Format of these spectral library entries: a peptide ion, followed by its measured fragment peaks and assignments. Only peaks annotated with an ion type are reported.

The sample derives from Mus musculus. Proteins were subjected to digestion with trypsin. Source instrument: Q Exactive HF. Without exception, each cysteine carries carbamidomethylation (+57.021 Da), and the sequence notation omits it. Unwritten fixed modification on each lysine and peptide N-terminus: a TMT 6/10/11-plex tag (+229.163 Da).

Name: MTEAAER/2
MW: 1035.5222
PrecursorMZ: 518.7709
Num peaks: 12
102.056 17 immonium E
112.088 16 immonium R-NH3
158.093 29 y(1)-NH3
175.119 76 y(1)
230.171 100 intact tag
304.162 18 y(2)
361.211 8 b(1)
446.237 12 y(4)
462.258 8 b(2)
591.302 28 b(3)
662.340 22 b(4)
733.376 9 b(5)
Match confidence: very high, 99%

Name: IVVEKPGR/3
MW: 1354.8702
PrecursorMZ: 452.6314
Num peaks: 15
112.087 5 immonium R-NH3
175.119 16 y(1)
230.170 100 intact tag
312.167 9 y(3)-NH3
315.259 11 a(1)
329.193 12 y(3)
343.254 23 b(1)
343.729 6 y(4)²⁺
442.323 17 b(2)
507.319 10 y(7)²⁺
514.350 9 b(5)²⁺
541.391 7 b(3)
670.434 8 b(4)
914.562 5 y(6)
1013.627 5 y(7)
Match confidence: very high, 99%

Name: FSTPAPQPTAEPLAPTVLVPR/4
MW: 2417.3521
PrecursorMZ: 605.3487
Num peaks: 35
171.113 31 TP-CO internal
175.119 15 y(1)
181.097 42 TP-H2O internal
183.149 24 PL-CO internal
199.108 34 TP internal
211.144 21 PL internal
226.119 51 PQ internal
230.170 27 intact tag
252.135 24 TPA-H2O internal
255.145 29 y(2)-NH3
270.145 18 TPA internal
272.172 28 y(2)
280.166 12 PTV-H2O internal
282.182 10 PLA internal
298.176 12 PTV internal
371.240 16 y(3)
377.239 18 b(1)
399.188 31 PTAE internal
411.260 13 PTVL internal
464.271 23 b(2)
484.325 40 y(4)
537.324 15 a(3)
547.309 27 b(3)-H2O
565.319 76 b(3)
583.394 39 y(5)
624.300 21 PQPTAE internal
684.441 41 y(6)
705.415 35 a(5)
733.409 100 b(5)
763.483 10 y(7)-H2O
781.495 56 y(7)
852.531 14 y(8)
930.526 9 a(7)
958.521 32 b(7)
1062.668 21 y(10)
Match confidence: very high, 99%

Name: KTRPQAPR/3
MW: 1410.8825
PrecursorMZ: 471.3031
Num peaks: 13
112.087 24 immonium R-NH3
158.092 15 y(1)-NH3
175.119 52 y(1)
230.170 70 intact tag
255.145 30 y(2)-NH3
272.172 10 y(2)
297.155 11 PQA internal
343.207 9 y(3)
414.281 14 b(3)-NH3²⁺
465.627 100 prec-NH3³⁺
526.835 28 b(5)-NH3²⁺
562.351 12 b(6)-NH3²⁺
568.321 41 y(5)
Match confidence: very high, 98%